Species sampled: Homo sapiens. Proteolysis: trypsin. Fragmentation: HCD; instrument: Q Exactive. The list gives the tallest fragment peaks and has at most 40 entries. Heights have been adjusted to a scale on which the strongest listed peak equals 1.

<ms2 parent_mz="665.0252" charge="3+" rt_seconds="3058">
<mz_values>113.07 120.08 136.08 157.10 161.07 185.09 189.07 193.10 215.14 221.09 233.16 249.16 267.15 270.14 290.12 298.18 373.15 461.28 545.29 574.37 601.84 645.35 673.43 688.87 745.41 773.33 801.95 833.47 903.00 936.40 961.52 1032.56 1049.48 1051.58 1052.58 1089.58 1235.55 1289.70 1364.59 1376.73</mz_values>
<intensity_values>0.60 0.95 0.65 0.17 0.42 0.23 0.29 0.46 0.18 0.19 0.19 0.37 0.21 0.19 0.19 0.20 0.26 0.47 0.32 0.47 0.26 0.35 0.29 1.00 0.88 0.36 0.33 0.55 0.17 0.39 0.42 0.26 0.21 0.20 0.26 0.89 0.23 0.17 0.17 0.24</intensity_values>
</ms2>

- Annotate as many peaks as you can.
  161.07: a2+, 189.07: b2+, 215.14: int(TL), 290.12: b3+, 373.15: b4-H2O+, 461.28: y4+, 545.29: y10++, 574.37: y5+, 601.84: y11++, 645.35: y12++, 673.43: y6+, 688.87: y13++, 745.41: y14++, 801.95: y15++, 833.47: y7+, 903.00: y17++, 961.52: y8+, 1089.58: y10+, 1289.70: y12+, 1376.73: y13+

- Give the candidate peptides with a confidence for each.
  GMTTLLSSLGAQC[Carbamidomethyl]VIASRK
Confidence in the match: 99%

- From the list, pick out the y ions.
  y4, y5, y6, y7, y8, y10, y11, y12, y13, y14, y15 and y17.

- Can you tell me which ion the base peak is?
  The peak at m/z 688.87 comes from y13++, that is, the last 13 residues (SSLGAQCVIASRK), charge 2+.

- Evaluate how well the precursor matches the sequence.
  Against the calculated m/z of 665.0238, the error is +2.1 ppm.

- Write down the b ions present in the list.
  b2 and b3.